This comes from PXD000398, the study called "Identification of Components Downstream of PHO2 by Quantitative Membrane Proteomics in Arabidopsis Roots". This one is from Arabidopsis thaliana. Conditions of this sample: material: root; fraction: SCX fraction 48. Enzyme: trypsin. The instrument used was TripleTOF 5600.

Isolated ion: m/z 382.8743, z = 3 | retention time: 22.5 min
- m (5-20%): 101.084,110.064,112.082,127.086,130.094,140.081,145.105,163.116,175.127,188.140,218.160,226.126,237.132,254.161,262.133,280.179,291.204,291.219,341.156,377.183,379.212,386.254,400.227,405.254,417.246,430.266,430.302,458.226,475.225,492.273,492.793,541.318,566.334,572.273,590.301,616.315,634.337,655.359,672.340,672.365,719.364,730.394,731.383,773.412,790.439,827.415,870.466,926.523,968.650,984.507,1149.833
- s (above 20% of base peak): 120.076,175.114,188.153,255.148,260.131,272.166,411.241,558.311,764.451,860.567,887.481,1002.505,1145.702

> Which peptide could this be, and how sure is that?
(itraq4)-DPTNFRPR, probability 95%

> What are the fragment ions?
175.114  y1
255.148  y2-NH3
260.131  b1
272.166  y2
411.241  y3-NH3
458.226  b3
558.311  y4-NH3
572.273  b4
616.315  internal PTNFR
672.365  y5-NH3
773.412  y6-NH3
790.439  y6
870.466  y7-NH3
887.481  y7

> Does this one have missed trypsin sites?
None present.

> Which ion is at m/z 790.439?
Ion: y6. m/z: 790.439. Corresponds to the last 6 residues (TNFRPR), charge 1+.

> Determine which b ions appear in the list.
b1, b3 and b4.

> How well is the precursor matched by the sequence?
Error in ppm: -4.6 (calculated m/z 382.8761).